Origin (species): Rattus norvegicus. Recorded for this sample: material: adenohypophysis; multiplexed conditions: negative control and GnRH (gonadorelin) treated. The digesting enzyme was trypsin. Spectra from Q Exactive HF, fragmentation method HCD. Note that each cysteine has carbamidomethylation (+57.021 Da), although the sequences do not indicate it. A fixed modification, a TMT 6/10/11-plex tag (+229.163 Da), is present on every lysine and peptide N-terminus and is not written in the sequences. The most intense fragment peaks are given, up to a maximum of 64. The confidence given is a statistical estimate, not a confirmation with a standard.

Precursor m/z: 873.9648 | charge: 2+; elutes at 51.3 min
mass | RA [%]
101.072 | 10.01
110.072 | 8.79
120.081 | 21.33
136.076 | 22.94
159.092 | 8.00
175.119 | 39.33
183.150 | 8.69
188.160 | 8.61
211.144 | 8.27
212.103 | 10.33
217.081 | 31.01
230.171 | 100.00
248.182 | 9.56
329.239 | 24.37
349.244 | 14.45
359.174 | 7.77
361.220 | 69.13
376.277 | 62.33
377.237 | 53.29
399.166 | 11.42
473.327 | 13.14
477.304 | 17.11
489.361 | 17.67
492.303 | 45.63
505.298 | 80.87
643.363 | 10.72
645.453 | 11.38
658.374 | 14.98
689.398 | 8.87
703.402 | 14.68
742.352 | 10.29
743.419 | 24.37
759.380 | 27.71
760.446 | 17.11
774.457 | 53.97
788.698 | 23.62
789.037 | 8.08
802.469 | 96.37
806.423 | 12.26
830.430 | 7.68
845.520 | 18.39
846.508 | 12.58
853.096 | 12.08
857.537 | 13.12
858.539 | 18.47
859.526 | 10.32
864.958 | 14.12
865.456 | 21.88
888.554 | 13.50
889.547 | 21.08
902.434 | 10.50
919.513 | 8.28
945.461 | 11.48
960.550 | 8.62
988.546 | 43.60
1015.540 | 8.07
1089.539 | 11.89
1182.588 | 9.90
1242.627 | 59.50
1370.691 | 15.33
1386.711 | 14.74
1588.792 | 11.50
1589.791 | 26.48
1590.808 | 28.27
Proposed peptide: FQPSLWPWDSVR
Confidence: 99%
Close rivals: none
Mods: only the fixed ones; Molecular formula: C81[13C]4H120N19[15N]O20; Backbone bonds with an ion: 6 of 11; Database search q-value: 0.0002; Protein match: Mediator of RNA polymerase II transcription subunit 17 (Med17, D4ABU0); Organism: Rattus norvegicus
Marked peaks: whole tag (230.171); b5 (802.469); b2 (505.298); y3 (361.220); y10 (1242.627); b1 (377.237); b6 (988.546); y1 (175.119); y6 (759.380); p-NH3²⁺ (865.456); imm(F) (120.081); a2 (477.304); y11 (1370.691); b9 (1386.711); a1 (349.244); p-H2O²⁺ (864.958); y7 (945.461); int(PWD) (399.166); y6-NH3 (742.352); imm(Q) (101.072); a6 (960.550); imm(W) (159.092)